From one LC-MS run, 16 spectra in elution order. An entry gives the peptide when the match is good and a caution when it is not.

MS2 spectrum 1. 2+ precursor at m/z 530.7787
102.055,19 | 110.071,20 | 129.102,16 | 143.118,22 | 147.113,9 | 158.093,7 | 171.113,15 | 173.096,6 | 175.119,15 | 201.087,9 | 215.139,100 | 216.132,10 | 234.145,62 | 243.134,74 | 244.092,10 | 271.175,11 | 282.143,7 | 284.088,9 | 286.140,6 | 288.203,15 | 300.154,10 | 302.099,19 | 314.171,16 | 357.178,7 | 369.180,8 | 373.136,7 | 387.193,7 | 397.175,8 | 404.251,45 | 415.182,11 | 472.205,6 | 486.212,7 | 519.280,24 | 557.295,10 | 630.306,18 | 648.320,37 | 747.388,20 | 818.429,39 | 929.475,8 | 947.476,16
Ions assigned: 102.06 = immonium E; 129.10 = y1-18; 143.12 = AV-28 internal; 147.11 = y1; 171.11 = AV internal; 201.09 = EA internal; 215.14 = a2; 216.13 = y2-18; 234.15 = y2; 243.13 = b2; 282.14 = EAV-18 internal; 284.09 = EDG-18 internal; 286.14 = DGL internal; 300.15 = EAV internal; 302.10 = EDG internal; 314.17 = b3; 404.25 = y4; 415.18 = AVED internal; 519.28 = y5; 630.31 = y6-18; 648.32 = y6; 747.39 = y7; 818.43 = y8; 947.48 = y9
Proposed peptides:
  IEAVEDGLSK, 99%
Calculated monoisotopic mass: 1059.5448 Da
Precursor mass error: -1.8 ppm
Cleavages seen: 8 of 9
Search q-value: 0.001
Protein's organism: Haloferax volcanii
Stretches of unproven order: G7-L8

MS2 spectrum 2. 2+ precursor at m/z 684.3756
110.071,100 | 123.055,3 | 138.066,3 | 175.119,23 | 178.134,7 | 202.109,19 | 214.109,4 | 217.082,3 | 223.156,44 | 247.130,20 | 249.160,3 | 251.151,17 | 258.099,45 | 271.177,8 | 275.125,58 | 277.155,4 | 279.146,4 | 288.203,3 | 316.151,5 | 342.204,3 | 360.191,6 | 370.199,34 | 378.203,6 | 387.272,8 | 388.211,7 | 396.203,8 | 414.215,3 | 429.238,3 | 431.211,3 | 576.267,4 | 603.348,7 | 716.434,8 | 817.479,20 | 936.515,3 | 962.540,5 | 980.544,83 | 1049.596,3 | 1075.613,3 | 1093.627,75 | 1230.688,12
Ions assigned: 110.07 = immonium H; 175.12 = y1; 217.08 = SE internal; 223.16 = HI-28 internal; 247.13 = a2; 249.16 = IY-28 internal; 251.15 = HI internal; 271.18 = y2-17; 275.13 = b2; 277.16 = IY internal; 288.20 = y2; 316.15 = SEV internal; 342.20 = EVI internal; 360.19 = IYT-18 internal; 370.20 = b3-18; 378.20 = IYT internal; 387.27 = y3; 388.21 = b3; 414.22 = HIY internal; 429.24 = ISEV internal; 603.35 = y5; 716.43 = y6; 817.48 = y7; 962.54 = y8-18; 980.54 = y8; 1075.61 = y9-18; 1093.63 = y9; 1230.69 = y10
Proposed peptides:
  HHIYTISEVIR, 99%
Calculated monoisotopic mass: 1366.7357 Da
Precursor mass error: +0.7 ppm
Cleavages seen: 9 of 10
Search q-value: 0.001
Stretches of unproven order: S7-E8

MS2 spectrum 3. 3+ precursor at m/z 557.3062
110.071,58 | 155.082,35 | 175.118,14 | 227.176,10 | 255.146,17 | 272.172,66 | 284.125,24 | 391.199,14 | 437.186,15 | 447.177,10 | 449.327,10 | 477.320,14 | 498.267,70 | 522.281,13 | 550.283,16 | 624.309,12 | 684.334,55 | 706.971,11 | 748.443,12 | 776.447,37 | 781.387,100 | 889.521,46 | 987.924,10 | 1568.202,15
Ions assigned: 110.07 = immonium H; 155.08 = PG internal; 175.12 = y1; 227.18 = b2; 255.15 = y2-17; 272.17 = y2; 284.13 = PGE internal; 391.20 = y7^2; 449.33 = a4; 477.32 = b4; 498.27 = y4; 684.33 = y6; 776.45 = b9; 781.39 = y7; 889.52 = b10
Proposed peptides:
  IILHGGAGGIPGEPEPR, 99%
Calculated monoisotopic mass: 1668.8948 Da
Precursor mass error: +1.2 ppm
Cleavages seen: 8 of 16
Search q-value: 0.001
Stretches of unproven order: L3-H4, G5-G9, G12-E13, P14-E15

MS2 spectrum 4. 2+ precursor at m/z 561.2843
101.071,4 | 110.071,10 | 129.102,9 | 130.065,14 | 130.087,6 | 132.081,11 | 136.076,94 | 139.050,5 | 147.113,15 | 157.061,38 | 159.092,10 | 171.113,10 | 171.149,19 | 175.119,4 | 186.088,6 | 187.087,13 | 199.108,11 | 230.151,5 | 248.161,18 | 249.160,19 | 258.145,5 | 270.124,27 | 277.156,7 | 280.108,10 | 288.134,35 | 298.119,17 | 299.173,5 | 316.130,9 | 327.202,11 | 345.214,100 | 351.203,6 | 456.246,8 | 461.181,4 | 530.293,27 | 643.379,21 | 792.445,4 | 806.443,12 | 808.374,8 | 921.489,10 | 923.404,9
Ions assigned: 101.07 = immonium Q; 129.10 = y1-18; 130.09 = y1-17; 136.08 = immonium Y; 147.11 = y1; 159.09 = immonium W; 171.11 = LG internal; 186.09 = GQ internal; 199.11 = PT internal; 230.15 = y2-18; 248.16 = y2; 249.16 = YL-28 internal; 277.16 = YL internal; 288.13 = a2; 298.12 = b2-18; 299.17 = LGQ internal; 316.13 = b2; 327.20 = y3-18; 345.21 = y3; 456.25 = y4-17; 461.18 = b3-18; 530.29 = y5; 643.38 = y6; 806.44 = y7
Proposed peptides:
  EWYLGQPTK, 99%
Calculated monoisotopic mass: 1120.5553 Da
Precursor mass error: -1.1 ppm
Cleavages seen: 6 of 8
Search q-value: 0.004
Stretches of unproven order: E1-W2, G5-Q6

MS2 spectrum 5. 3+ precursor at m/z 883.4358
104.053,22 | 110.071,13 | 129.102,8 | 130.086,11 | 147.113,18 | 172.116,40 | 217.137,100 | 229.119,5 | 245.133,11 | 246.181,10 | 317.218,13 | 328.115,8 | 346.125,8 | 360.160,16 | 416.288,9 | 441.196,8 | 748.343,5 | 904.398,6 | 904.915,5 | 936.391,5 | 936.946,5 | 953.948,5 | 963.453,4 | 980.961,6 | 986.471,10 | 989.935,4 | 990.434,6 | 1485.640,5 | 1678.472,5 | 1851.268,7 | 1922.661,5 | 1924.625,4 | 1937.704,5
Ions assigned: 104.05 = immonium M; 110.07 = immonium H; 129.10 = y1-18; 130.09 = y1-17; 147.11 = y1; 217.14 = a2; 229.12 = ID internal; 245.13 = b2; 246.18 = y2; 317.22 = y3; 328.12 = DET-18 internal; 346.13 = DET internal; 360.16 = b3; 416.29 = y4
Proposed peptides:
  MIDETIEEIREM[Oxidation]QTHSSSVVAVK, 90%
Calculated monoisotopic mass: 2647.2833 Da
Precursor mass error: +0.8 ppm
Cleavages seen: 6 of 22
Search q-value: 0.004
Stretches of unproven order: M1-I2, E4-V19

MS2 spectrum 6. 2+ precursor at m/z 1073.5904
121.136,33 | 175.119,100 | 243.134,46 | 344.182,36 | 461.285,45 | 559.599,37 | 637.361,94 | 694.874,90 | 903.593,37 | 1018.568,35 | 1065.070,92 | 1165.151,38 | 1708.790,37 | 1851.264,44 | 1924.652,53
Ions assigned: 175.12 = y1; 243.13 = b2; 344.18 = b3; 461.29 = y4; 637.36 = y11^2; 694.87 = y12^2; 1018.57 = y9; 1065.07 = precursor-17^2
Proposed peptides:
  ELTLSTIDRVVETVETGKR, 90%
Calculated monoisotopic mass: 2145.1641 Da
Precursor mass error: +1.0 ppm
Cleavages seen: 7 of 18
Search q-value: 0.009
Stretches of unproven order: E1-L2, L4-I7, R9-V10, V11-E15, T16-K18

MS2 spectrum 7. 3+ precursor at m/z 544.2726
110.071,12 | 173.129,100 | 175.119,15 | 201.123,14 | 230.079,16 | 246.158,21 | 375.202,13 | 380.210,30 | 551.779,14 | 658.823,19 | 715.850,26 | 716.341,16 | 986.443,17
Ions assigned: 173.13 = a2; 175.12 = y1; 201.12 = b2; 230.08 = DN internal; 246.16 = y2; 375.20 = y3; 380.21 = y6^2; 551.78 = y9^2; 715.85 = y12^2; 986.44 = y8-17
Proposed peptides:
  SLDNVVEDIRDEAR, 90%
Calculated monoisotopic mass: 1629.7958 Da
Precursor mass error: +0.1 ppm
Cleavages seen: 6 of 13
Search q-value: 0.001
Protein's organism: Haloferax volcanii
Stretches of unproven order: S1-L2, D3-V5, V6-D8, I9-D11

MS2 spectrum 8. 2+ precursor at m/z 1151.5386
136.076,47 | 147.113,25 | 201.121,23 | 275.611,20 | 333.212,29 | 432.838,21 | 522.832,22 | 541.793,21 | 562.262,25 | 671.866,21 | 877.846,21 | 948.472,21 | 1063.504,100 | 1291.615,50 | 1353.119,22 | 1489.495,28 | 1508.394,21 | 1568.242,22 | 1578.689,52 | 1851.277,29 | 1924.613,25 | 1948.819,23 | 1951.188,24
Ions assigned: 136.08 = immonium Y; 147.11 = y1; 333.21 = y3; 562.26 = b4; 948.47 = b8; 1063.50 = b9; 1291.62 = b11; 1578.69 = b14
Proposed peptides:
  REFETATLDIDGDDYEVSVK, 90%
Calculated monoisotopic mass: 2301.0649 Da
Precursor mass error: -1.0 ppm
Cleavages seen: 7 of 19
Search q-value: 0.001
Protein's organism: Haloferax volcanii
Stretches of unproven order: R1-E4, T5-L8, I10-D11, G12-D14, Y15-V17, S18-V19

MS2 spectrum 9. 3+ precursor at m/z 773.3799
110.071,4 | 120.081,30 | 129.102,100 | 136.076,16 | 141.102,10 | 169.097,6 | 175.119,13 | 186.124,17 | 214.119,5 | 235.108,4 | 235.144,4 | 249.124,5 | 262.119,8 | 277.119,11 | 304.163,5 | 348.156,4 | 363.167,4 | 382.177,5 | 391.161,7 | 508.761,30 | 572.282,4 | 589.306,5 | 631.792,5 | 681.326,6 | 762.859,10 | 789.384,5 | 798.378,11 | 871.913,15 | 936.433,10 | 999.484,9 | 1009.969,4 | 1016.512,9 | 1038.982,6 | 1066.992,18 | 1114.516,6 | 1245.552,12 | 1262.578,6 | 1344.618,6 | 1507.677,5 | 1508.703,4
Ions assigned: 110.07 = immonium H; 120.08 = immonium F; 175.12 = y1; 789.38 = y13-18^2; 798.38 = y13^2; 999.48 = b18-18^2
Proposed peptides:
  KATGVEHPWDAISDLM[Oxidation]FTQR, 60%

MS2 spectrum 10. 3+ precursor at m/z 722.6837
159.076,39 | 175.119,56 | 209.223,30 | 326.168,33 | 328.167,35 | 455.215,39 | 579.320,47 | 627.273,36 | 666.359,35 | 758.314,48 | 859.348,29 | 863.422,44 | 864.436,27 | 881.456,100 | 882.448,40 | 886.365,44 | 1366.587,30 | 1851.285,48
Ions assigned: 159.08 = GT internal; 175.12 = y1; 326.17 = PVE internal; 328.17 = b3; 455.22 = PVEE internal; 579.32 = y5; 666.36 = y6; 758.31 = b7; 859.35 = b8; 863.42 = y9-18; 864.44 = y9-17; 881.46 = y9
Proposed peptides:
  MPVEEGDTVVDLGTGSGYALR, 90%
Calculated monoisotopic mass: 2165.0310 Da
Precursor mass error: -0.8 ppm
Cleavages seen: 7 of 20
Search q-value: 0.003
Stretches of unproven order: M1-V3, E4-D7, V9-L12, G13-G15, G17-L20

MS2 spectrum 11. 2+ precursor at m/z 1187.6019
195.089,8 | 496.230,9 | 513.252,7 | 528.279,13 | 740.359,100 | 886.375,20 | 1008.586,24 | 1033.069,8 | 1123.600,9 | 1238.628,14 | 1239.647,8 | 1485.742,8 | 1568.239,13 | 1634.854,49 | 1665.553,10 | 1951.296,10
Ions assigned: 195.09 = GH internal; 496.23 = y5-17; 513.25 = y5; 528.28 = b4; 740.36 = b6; 1008.59 = y10; 1123.60 = y11; 1238.63 = y12; 1634.85 = y16
Proposed peptides:
  [Acetyl]-SLERPDPALDDDAVLLVGHGSR, 90%
Calculated monoisotopic mass: 2373.1925 Da
Precursor mass error: -1.3 ppm
Cleavages seen: 6 of 21
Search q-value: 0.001
Stretches of unproven order: S1-R4, P5-D6, P7-D10, A13-V17, G18-R22

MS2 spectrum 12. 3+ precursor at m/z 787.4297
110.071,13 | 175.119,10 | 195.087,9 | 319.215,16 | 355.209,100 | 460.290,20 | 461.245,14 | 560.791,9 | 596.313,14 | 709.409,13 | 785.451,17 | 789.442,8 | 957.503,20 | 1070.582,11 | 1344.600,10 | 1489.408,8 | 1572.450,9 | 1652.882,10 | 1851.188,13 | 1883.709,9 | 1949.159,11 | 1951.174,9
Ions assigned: 175.12 = y1; 355.21 = b6^2; 460.29 = y4; 461.25 = b8^2; 560.79 = b11^2; 596.31 = b12^2; 709.41 = b6; 785.45 = y7; 789.44 = b7-17; 957.50 = y9; 1070.58 = y10
Proposed peptides:
  RRAPLDPDGAAAVLGDLPDSVVR, 90%
Calculated monoisotopic mass: 2359.2608 Da
Precursor mass error: +2.7 ppm
Cleavages seen: 9 of 22
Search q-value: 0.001
Stretches of unproven order: R1-D6, P7-D8, G9-A11, G15-D16, L17-D19, S20-V22

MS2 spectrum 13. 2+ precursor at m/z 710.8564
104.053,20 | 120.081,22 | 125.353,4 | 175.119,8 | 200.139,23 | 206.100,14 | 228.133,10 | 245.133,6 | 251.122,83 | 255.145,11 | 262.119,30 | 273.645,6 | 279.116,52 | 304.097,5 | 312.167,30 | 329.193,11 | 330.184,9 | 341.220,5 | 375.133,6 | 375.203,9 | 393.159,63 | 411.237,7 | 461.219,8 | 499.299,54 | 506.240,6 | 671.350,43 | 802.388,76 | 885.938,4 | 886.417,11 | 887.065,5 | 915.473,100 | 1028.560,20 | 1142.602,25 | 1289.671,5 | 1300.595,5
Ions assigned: 104.05 = immonium M; 120.08 = immonium F; 175.12 = y1; 200.14 = NI-28 internal; 228.13 = NI internal; 245.13 = LM internal; 251.12 = a2; 255.15 = y2-17; 262.12 = FN internal; 279.12 = b2; 304.10 = MGD internal; 312.17 = y3-17; 329.19 = y3; 341.22 = NIL internal; 375.13 = MGDA internal; 375.20 = FNI internal; 393.16 = b3; 411.24 = y4-17; 499.30 = y5; 506.24 = b4; 671.35 = y7; 802.39 = y8; 915.47 = y9; 1028.56 = y10; 1142.60 = y11; 1289.67 = y12
Proposed peptides:
  MFNILMGDAVGPR, 99%
Calculated monoisotopic mass: 1419.7003 Da
Precursor mass error: -1.4 ppm
Cleavages seen: 9 of 12
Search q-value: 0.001
Protein's organism: Haloferax volcanii
Stretches of unproven order: G7-D8, A9-V10, G11-P12

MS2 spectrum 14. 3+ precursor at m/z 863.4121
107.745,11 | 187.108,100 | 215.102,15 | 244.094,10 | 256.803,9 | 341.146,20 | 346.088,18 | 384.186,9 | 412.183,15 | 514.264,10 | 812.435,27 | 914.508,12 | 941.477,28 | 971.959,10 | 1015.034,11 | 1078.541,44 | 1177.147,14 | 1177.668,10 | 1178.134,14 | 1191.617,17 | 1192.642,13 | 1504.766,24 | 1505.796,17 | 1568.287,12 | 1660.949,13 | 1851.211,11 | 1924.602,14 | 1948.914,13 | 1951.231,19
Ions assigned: 187.11 = a2; 215.10 = b2; 244.09 = AGD internal; 341.15 = DPAG internal; 346.09 = DDD internal; 412.18 = PAGDA internal; 812.44 = y8; 941.48 = y9; 1015.03 = y20^2; 1078.54 = y10; 1191.62 = y11; 1504.77 = y14
Proposed peptides:
  DVDDDPAGDAIAELLHEAGHSVSVR, 90%
Calculated monoisotopic mass: 2587.2150 Da
Precursor mass error: -0.2 ppm
Cleavages seen: 7 of 24
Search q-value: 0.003
Stretches of unproven order: D1-V2, P6-I11, A12-L14, A18-R25

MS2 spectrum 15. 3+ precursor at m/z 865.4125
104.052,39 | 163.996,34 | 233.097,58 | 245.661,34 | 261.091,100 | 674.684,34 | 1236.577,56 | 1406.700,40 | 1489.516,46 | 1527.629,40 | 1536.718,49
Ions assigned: 104.05 = immonium M; 233.10 = a2; 261.09 = b2; 1236.58 = y10; 1406.70 = y12
Proposed peptides:
  MELTQDDLLEAVADFEERDNLK, 60%

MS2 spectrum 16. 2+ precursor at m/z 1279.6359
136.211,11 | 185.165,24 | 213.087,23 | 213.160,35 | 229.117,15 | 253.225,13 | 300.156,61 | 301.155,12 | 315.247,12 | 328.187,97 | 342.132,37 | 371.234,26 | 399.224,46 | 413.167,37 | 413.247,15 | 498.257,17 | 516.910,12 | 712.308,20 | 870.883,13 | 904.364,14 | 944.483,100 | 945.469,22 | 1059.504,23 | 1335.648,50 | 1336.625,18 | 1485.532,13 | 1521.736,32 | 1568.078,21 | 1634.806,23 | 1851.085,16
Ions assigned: 185.17 = a2; 213.09 = PD internal; 213.16 = b2; 229.12 = LD internal; 300.16 = LDA internal; 328.19 = b3; 342.13 = PDE internal; 399.22 = b4; 413.17 = PDEA internal; 944.48 = y9; 1059.50 = y10; 1335.65 = y12; 1521.74 = y14; 1634.81 = y15
Proposed peptides:
  VLDALPDEALADYLDGRELGGVEQ, 90%
Calculated monoisotopic mass: 2557.2548 Da
Precursor mass error: +1.0 ppm
Cleavages seen: 8 of 23
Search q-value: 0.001
Stretches of unproven order: V1-L2, L5-A9, A11-D12, Y13-L14, G16-Q24

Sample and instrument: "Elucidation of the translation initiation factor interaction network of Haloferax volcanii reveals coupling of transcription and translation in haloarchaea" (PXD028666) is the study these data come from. Origin (species): Haloferax volcanii. Experimental condition: material: cytoplasmic extract, nickel affinity eluate; extract: His6-tag co-affinity isolation, tryptic digest. The peptides result from digestion with trypsin. The measurements used LTQ Orbitrap Velos as the mass spectrometer and HCD for fragmentation.